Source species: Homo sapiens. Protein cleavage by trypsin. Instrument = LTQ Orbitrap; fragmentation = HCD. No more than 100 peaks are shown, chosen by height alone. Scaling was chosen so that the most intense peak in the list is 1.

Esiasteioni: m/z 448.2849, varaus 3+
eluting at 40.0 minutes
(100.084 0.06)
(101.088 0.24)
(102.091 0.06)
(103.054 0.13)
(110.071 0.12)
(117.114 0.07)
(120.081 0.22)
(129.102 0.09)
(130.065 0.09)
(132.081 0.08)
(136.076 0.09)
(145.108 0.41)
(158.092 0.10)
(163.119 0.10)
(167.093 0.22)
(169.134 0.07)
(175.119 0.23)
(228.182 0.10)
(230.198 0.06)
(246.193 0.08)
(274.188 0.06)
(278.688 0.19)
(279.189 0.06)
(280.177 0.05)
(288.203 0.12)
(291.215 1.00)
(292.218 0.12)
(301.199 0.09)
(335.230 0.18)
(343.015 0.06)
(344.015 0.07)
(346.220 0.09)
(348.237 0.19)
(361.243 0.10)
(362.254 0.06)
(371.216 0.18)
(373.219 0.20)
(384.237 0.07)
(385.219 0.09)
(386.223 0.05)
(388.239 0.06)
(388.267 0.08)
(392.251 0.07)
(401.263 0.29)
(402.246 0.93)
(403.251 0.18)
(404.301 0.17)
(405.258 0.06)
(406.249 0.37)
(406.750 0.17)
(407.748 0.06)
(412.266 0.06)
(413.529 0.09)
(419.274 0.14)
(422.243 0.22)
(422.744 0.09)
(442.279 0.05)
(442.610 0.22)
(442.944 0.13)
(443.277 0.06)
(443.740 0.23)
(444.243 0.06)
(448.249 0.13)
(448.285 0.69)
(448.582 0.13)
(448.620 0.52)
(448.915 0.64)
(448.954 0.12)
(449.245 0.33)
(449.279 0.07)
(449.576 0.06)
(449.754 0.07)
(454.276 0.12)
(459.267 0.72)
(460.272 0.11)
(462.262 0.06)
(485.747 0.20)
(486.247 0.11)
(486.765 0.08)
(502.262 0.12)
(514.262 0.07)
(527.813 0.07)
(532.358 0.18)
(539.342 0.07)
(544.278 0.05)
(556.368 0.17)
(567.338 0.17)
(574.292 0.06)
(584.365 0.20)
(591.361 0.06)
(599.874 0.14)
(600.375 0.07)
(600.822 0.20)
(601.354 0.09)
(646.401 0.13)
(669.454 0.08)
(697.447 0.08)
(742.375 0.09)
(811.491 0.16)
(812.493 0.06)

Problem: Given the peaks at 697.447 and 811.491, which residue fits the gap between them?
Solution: The difference is 114.044, which corresponds to asparagine (N), residue mass 114.043.

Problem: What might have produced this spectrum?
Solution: (itraq4)-SRPVINIQK(itraq4)
Reliability: confident, 99%
Close rivals: nothing close

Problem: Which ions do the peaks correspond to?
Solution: {"117.114": "reporter", "145.108": "cleaved tag", "274.188": "y1-NH3", "291.215": "y1", "292.218": "y1 iso1", "371.216": "b2-NH3", "388.239": "b2", "401.263": "y2-H2O", "402.246": "y2-NH3", "403.251": "y2-NH3 iso1", "406.249": "b6^2", "406.750": "b6^2 iso1", "419.274": "y2", "442.279": "prec-H2O^3", "442.610": "prec-NH3^3", "442.944": "prec-NH3^3 iso1", "443.277": "prec-NH3^3 iso2", "448.285": "prec^3", "448.620": "prec^3 iso1", "448.954": "prec^3 iso2", "454.276": "b7-NH3^2", "532.358": "y3", "556.368": "a4", "567.338": "b4-NH3", "584.365": "b4", "646.401": "y4", "669.454": "a5", "697.447": "b5", "811.491": "b6", "812.493": "b6 iso1"}

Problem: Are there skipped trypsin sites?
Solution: None were missed.

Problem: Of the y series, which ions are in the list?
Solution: y1, y2, y3 and y4.

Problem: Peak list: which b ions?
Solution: b2, b4, b5 and b6.

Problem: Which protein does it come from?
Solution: Integrin alpha-6 (ITGA6, P23229), residues 503 to 511.